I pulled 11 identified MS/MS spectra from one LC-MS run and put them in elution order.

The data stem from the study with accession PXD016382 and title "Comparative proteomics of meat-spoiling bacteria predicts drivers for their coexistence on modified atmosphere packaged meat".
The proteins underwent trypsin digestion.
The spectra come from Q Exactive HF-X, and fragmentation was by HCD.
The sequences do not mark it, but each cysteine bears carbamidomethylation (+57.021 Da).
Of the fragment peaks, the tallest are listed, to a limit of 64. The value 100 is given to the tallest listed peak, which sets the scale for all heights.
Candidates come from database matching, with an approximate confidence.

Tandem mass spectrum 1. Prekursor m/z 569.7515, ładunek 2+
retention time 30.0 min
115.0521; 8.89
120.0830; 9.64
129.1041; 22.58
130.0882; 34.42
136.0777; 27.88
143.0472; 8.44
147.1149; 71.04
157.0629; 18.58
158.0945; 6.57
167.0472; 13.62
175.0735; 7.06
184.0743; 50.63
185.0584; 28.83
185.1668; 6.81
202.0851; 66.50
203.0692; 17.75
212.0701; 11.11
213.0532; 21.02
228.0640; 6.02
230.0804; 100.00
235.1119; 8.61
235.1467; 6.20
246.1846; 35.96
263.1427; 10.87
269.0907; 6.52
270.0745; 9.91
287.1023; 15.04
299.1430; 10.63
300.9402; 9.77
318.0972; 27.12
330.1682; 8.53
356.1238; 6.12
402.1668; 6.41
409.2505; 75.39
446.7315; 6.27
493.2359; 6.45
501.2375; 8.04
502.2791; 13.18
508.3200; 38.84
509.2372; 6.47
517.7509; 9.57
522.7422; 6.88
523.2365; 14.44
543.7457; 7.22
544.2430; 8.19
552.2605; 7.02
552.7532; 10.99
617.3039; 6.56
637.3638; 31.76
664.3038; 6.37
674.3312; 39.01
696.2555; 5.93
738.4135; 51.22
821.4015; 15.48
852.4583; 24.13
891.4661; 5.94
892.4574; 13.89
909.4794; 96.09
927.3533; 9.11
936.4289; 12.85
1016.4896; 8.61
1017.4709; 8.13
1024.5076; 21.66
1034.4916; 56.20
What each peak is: y4 (502.2791); y5 (617.3039); y6 (674.3312); y7 (821.4015); y8 (936.4289); b2 (203.0692); b3 (318.0972); y1-NH3 (158.0945); b2-H2O (185.0584); a2 (175.0735); Imm-F (120.0830)
First choice: SDDFGDNVNR [high]
PTMs: none
Cleavages seen: 5 of 9
Measured neutral mass: 1137.488 Da
Probable second peptide in the scan: NDGNTEVYVK (2+), giving y1 (147.1149); b2 (230.0804); y2 (246.1846); b3 (287.1023); y3 (409.2505); y4 (508.3200); y5 (637.3638); y6 (738.4135); y7 (852.4583); y8 (909.4794); y9 (1024.5076)

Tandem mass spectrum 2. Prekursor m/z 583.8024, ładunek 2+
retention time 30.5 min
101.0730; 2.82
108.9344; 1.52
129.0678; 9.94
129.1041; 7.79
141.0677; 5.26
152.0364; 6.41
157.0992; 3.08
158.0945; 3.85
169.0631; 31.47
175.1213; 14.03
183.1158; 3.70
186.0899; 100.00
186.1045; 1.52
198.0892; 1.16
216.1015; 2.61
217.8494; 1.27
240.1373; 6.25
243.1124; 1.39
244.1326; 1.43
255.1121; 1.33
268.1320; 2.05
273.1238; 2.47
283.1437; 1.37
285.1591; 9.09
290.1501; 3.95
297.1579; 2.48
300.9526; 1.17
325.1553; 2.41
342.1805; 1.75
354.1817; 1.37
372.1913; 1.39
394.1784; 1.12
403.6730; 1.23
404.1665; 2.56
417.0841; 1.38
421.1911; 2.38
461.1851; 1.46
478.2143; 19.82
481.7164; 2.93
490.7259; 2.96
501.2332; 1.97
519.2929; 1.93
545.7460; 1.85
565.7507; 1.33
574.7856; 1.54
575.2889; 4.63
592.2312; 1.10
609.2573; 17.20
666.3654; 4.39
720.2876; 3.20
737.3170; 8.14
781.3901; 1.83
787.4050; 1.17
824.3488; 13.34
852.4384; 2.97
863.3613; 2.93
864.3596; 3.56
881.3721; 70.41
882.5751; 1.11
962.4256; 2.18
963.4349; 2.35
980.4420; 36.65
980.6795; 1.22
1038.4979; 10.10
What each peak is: y1 (175.1213); y5 (519.2929); y6 (666.3654); y7 (781.3901); y8 (852.4384); y10 (1038.4979); b5 (501.2332); y1-NH3 (158.0945); b3-H2O (297.1579); p-H2O^2 (574.7856); p-NH3^2 (575.2889)
First choice: KGEADFGVTSR [high]
PTMs: none
Cleavages seen: 6 of 10
Measured neutral mass: 1165.590 Da

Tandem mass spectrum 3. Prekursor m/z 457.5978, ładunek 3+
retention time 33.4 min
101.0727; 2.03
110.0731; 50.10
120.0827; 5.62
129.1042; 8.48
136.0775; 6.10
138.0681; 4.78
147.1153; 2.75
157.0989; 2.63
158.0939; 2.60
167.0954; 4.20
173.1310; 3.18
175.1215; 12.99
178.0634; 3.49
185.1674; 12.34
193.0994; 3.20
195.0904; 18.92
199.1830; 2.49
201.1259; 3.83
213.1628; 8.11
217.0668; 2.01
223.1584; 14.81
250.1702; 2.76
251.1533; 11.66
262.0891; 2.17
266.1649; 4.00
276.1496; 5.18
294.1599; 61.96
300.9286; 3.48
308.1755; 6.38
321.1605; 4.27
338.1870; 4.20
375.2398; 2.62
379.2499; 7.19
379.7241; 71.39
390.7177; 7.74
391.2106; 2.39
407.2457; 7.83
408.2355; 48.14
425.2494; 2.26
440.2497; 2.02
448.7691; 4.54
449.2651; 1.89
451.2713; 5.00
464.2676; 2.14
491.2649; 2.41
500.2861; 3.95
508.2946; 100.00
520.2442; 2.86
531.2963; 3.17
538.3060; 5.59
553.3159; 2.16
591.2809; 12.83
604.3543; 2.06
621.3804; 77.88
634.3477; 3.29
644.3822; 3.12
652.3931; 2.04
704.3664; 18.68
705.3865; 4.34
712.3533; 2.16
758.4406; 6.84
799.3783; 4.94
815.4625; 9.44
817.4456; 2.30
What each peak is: y1 (147.1153); y6 (634.3477); y7 (705.3865); b5 (553.3159); y1-H2O (129.1042); y4-NH3^2 (201.1259); b4-H2O (407.2457); Imm-Q (101.0727)
First choice: KAPQQIATDLGTK [high]
PTMs: none
Cleavages seen: 4 of 12
Measured neutral mass: 1369.772 Da
Probable second peptide in the scan: VGHIGLYR (2+), giving b2 (157.0989); y1 (175.1215); b3 (294.1599); y2 (338.1870); y3 (451.2713); b5 (464.2676); y4 (508.2946); y5 (621.3804); y6 (758.4406); y7 (815.4625)

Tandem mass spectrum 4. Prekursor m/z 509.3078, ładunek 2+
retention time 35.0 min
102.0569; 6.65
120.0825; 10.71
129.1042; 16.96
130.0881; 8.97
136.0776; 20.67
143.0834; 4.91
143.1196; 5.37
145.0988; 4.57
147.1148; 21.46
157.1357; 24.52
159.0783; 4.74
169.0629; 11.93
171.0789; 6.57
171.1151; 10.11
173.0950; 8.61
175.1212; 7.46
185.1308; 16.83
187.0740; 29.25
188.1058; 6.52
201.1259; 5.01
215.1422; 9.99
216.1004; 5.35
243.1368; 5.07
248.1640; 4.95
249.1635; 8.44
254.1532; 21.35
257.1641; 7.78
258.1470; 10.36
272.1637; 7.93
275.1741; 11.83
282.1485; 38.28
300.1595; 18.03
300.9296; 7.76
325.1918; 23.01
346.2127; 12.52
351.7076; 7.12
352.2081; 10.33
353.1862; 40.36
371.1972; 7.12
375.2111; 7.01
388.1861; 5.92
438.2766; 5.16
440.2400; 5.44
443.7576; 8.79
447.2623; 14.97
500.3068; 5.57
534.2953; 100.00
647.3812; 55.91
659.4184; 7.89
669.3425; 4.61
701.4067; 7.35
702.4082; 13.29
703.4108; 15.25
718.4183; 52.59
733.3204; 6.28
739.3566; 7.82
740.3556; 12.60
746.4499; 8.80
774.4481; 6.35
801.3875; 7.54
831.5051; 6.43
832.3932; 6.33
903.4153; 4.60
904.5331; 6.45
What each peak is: y1 (147.1148); y2 (248.1640); y7 (659.4184); y8 (746.4499); b2 (171.1151); b3 (272.1637); y1-H2O (129.1042); y1-NH3 (130.0881); y10-H2O^2 (443.7576); b3-H2O (254.1532); a2 (143.1196); p-H2O^2 (500.3068)
First choice: LGTSGAIAVTK [high]
PTMs: none
Cleavages seen: 5 of 10
Measured neutral mass: 1016.601 Da

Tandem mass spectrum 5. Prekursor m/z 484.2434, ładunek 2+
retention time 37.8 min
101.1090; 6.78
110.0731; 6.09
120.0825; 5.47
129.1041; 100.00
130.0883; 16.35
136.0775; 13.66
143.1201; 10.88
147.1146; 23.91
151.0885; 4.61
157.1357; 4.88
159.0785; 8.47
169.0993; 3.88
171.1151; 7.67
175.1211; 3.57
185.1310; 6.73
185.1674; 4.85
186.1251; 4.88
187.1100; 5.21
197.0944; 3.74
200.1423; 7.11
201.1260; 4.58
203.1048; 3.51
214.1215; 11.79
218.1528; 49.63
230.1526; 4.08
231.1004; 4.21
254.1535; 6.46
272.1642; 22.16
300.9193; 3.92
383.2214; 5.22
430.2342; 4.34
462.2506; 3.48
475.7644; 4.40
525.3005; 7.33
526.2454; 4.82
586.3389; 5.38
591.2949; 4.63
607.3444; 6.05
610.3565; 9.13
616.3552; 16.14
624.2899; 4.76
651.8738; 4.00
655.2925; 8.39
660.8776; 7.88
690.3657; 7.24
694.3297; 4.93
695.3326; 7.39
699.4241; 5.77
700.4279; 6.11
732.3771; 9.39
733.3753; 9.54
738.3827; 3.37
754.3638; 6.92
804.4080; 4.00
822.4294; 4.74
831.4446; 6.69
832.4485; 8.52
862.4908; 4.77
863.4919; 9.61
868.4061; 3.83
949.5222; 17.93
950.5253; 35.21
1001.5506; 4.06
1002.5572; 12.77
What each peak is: y1 (175.1211); y4 (526.2454); y5 (655.2925); y6 (754.3638); y7 (868.4061); b2 (214.1215); y4-CH4SO (462.2506); y5-CH4SO (591.2949); y6-CH4SO (690.3657); y7-CH4SO (804.4080); b2-NH3 (197.0944); a2 (186.1251); Imm-F (120.0825)
First choice: VNVEM[Oxidation]FGR [high]
PTMs: oxidation on M5
Cleavages seen: 5 of 7
Measured neutral mass: 966.472 Da

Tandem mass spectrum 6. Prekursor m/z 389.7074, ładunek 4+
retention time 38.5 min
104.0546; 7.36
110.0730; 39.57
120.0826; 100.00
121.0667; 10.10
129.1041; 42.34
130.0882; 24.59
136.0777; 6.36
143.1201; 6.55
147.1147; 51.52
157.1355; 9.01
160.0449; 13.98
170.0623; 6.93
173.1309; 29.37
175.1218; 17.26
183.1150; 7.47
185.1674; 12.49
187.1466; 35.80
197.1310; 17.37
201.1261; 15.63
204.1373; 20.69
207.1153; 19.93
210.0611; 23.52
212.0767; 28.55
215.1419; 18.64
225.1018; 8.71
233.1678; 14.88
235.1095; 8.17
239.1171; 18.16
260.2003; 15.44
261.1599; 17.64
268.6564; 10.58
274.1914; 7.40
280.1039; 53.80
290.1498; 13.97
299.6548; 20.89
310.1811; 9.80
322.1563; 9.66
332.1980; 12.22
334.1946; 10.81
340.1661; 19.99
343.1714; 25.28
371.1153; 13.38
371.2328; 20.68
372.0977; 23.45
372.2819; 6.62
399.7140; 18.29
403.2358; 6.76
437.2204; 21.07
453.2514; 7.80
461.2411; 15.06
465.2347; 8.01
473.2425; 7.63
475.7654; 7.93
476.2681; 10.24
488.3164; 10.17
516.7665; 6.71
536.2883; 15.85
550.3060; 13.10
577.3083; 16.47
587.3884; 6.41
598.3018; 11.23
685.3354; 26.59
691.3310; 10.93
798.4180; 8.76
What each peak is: y1 (147.1147); y2 (204.1373); y3 (261.1599); y4 (332.1980); y5 (461.2411); y6 (598.3018); y6^2 (299.6548); y7 (685.3354); y7^2 (343.1714); y8 (798.4180); y8^2 (399.7140); y10^2 (516.7665); b3 (340.1661); b4 (453.2514); y1-H2O (129.1041); y1-NH3 (130.0882); b3-H2O (322.1563); Imm-H (110.0730); Imm-F (120.0826)
First choice: TTHIASFLSHEAGGK [very high]
PTMs: none
Cleavages seen: 11 of 14
Measured neutral mass: 1554.800 Da

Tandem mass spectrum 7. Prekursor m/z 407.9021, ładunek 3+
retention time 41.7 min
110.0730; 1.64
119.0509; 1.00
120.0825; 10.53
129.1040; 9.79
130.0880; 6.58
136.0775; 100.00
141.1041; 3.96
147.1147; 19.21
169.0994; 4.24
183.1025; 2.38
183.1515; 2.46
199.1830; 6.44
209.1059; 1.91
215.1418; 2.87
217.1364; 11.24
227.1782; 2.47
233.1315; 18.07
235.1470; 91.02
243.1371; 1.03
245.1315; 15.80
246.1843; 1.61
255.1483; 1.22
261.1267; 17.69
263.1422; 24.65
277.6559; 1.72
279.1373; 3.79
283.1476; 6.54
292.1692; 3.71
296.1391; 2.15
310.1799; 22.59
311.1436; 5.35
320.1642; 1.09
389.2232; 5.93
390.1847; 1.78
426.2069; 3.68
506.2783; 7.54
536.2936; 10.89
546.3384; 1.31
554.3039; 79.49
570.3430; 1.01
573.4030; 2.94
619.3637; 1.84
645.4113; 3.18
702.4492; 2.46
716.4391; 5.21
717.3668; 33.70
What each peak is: y5 (619.3637); b2 (209.1059); b3 (296.1391); b5 (506.2783); y2-NH3 (255.1483); y4-NH3^2 (245.1315); Imm-H (110.0730); Imm-Y (136.0775)
First choice: HASPLPIAYPR [high]
PTMs: none
Cleavages seen: 4 of 10
Measured neutral mass: 1220.684 Da

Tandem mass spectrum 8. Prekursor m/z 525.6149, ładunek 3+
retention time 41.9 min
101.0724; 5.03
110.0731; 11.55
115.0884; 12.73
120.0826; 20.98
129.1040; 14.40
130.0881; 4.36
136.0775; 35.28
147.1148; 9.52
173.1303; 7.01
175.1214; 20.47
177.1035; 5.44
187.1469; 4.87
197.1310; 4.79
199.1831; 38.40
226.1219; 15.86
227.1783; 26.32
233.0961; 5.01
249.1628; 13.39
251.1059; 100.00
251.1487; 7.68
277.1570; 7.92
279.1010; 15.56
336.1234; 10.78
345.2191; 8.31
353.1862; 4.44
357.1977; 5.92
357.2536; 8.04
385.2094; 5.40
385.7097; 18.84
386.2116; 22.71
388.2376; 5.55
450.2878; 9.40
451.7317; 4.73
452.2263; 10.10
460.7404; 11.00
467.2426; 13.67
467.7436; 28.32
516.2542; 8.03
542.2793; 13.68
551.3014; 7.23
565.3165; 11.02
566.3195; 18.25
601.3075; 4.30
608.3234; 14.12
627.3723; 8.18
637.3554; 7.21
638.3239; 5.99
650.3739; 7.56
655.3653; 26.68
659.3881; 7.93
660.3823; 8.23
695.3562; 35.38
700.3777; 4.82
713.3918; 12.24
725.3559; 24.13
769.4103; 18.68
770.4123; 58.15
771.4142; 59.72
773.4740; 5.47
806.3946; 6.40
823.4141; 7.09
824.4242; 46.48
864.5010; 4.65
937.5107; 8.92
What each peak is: y1 (175.1214); y3 (388.2376); y4 (551.3014); y5 (608.3234); y6 (695.3562); y7 (823.4141); y8^2 (460.7404); b5 (542.2793); b6 (655.3653); y7-NH3 (806.3946); y8-H2O^2 (451.7317); y8-NH3^2 (452.2263); b4-H2O (467.2426); b6-H2O (637.3554); a6 (627.3723); Imm-Q (101.0724); Imm-H (110.0731); Imm-F (120.0826); Imm-Y (136.0775)
First choice: IHSFGLPQSGYVNR [very high]
PTMs: none
Cleavages seen: 8 of 13
Measured neutral mass: 1573.823 Da
Probable second peptide in the scan: ILVSSEGAFK (2+), giving y1 (147.1148); b2 (227.1783); y6 (638.3239); y7 (725.3559); y8 (824.4242); y9 (937.5107)

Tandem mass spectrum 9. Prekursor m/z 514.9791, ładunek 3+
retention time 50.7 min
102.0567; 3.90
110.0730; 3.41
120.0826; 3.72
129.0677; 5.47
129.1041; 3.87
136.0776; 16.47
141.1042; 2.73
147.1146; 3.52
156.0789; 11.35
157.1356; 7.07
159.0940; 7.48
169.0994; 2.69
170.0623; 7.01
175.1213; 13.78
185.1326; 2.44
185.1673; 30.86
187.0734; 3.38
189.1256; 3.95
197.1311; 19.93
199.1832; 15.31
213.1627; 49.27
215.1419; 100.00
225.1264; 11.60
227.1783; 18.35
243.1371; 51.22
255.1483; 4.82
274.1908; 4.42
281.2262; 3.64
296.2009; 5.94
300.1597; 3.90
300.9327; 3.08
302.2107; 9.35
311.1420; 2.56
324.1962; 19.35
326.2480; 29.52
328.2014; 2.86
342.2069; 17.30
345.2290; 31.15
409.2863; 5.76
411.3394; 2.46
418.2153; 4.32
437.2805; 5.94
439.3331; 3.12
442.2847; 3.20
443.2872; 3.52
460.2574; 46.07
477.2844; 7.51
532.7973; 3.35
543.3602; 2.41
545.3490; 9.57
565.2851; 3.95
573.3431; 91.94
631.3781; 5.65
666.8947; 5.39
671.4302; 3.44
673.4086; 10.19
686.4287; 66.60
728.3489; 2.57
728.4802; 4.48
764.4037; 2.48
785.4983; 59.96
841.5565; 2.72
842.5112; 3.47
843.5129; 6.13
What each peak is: y1 (175.1213); y6 (671.4302); y12^2 (631.3781); y13^2 (666.8947); y14^3 (477.2844); Imm-F (120.0826)
First choice: IPASFSGLVGLKPTR [high]
PTMs: none
Cleavages seen: 5 of 14
Measured neutral mass: 1541.915 Da
Probable second peptide in the scan: EIVIIDAVR (2+), giving b2 (243.1371); y2 (274.1908); b3 (342.2069); y3 (345.2290); y4 (460.2574); y5 (573.3431); y6 (686.4287); y7 (785.4983)

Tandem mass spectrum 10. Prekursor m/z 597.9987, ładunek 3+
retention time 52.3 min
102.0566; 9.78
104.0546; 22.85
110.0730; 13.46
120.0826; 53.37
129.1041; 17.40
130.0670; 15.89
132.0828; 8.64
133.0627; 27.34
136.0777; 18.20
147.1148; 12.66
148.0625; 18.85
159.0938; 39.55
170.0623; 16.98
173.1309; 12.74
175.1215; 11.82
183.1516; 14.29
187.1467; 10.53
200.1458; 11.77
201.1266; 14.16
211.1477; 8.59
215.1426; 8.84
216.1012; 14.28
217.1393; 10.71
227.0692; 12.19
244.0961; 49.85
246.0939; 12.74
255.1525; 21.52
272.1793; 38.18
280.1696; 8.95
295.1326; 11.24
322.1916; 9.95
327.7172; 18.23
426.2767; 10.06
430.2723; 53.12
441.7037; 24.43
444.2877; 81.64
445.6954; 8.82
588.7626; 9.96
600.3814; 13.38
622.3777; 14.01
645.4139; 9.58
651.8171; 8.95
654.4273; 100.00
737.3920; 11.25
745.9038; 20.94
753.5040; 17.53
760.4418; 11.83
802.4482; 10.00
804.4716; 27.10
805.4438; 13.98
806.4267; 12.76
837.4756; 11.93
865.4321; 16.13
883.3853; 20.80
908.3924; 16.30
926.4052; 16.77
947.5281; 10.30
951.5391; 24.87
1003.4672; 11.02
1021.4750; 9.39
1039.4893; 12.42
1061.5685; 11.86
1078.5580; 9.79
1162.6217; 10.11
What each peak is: y1 (147.1148); y4 (444.2877); y6 (654.4273); y6^2 (327.7172); y7 (753.5040); b8 (926.4052); b9 (1039.4893); y1-H2O (129.1041); y4-H2O (426.2767); b8-H2O (908.3924); b9-H2O (1021.4750); a1 (102.0566); Imm-M (104.0546); Imm-Y (136.0777)
First choice: EKGYEMTSIVPIPTVK [high]
PTMs: none
Cleavages seen: 5 of 15
Measured neutral mass: 1790.974 Da

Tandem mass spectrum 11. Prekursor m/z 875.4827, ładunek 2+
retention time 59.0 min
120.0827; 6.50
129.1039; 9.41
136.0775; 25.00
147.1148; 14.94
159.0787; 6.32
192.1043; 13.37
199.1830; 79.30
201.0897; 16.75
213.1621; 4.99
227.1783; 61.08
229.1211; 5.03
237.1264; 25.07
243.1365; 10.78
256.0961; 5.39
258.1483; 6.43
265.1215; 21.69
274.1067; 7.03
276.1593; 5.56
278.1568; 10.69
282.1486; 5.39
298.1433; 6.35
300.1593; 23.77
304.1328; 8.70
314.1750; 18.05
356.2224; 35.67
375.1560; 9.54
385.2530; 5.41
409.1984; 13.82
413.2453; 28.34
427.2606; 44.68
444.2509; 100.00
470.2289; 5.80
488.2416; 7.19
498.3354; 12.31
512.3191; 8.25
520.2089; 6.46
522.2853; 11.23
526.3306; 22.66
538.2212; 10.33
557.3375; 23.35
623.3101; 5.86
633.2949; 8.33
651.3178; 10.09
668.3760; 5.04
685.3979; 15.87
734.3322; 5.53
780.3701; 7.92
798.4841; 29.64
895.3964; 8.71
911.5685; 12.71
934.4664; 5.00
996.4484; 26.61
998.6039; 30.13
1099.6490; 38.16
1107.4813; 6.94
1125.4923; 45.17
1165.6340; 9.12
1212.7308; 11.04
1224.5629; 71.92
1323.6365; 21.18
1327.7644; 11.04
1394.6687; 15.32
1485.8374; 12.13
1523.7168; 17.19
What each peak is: y1 (147.1148); y2 (276.1593); y4 (444.2509); y5 (557.3375); y6 (685.3979); y7 (798.4841); y8 (911.5685); y9 (998.6039); y10 (1099.6490); y11 (1212.7308); y12 (1327.7644); y14 (1485.8374); b2 (265.1215); b5 (538.2212); y1-H2O (129.1039); y2-H2O (258.1483); y6-NH3 (668.3760); b3-H2O (304.1328); b5-H2O (520.2089); b6-H2O (633.2949); b9-H2O (934.4664); a2 (237.1264); int. GTD-H2O (256.0961); int. GTD (274.1067); int. PAE (298.1433); int. TGTD (375.1560); Imm-Y (136.0775)
First choice: YTGTDLTSILQLPAEK [very high]
PTMs: none
Cleavages seen: 12 of 15
Measured neutral mass: 1748.951 Da
Probable second peptide in the scan: LIEAVVETDEELMMK (2+), giving b2 (227.1783); y2 (278.1568); b3 (356.2224); y3 (409.1984); b4 (427.2606); y4 (522.2853); b5 (526.3306); y6 (780.3701); y7 (895.3964); y8 (996.4484); y9 (1125.4923); y10 (1224.5629); y11 (1323.6365); y12 (1394.6687); y13 (1523.7168)